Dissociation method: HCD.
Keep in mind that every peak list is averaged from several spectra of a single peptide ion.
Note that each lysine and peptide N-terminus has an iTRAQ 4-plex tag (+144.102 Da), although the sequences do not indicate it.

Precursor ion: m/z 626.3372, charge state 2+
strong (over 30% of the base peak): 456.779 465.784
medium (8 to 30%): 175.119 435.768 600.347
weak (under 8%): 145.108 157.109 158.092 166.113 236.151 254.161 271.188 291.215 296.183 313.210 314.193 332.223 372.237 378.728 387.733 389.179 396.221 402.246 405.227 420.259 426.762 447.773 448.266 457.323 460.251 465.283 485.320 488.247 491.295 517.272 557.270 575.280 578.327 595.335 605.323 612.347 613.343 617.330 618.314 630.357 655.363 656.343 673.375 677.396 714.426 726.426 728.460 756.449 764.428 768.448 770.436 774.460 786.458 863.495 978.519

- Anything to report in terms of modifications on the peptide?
  No reportable modification.

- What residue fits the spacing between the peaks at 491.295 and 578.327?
  gap=87.032; residue=serine (S); residue mass=87.032

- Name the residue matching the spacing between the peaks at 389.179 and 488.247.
  Observed 99.068, residue mass 99.068, matched to valine (V).

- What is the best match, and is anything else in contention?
  EDVSVSAEK
Probability correct: 99%

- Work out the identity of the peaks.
  cleaved tag at 145.108, y1 at 291.215, b2 at 389.179, y2-H2O at 402.246, y2 at 420.259, a3 at 460.251, b3 at 488.247, y3 at 491.295, b4-H2O at 557.270, b4 at 575.280, y4 at 578.327, p-H2O++ at 617.330, b5-H2O at 656.343, y5 at 677.396, y6 at 764.428, y7 at 863.495, y8 at 978.519

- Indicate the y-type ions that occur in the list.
  y1, y2, y3, y4, y5, y6, y7 and y8.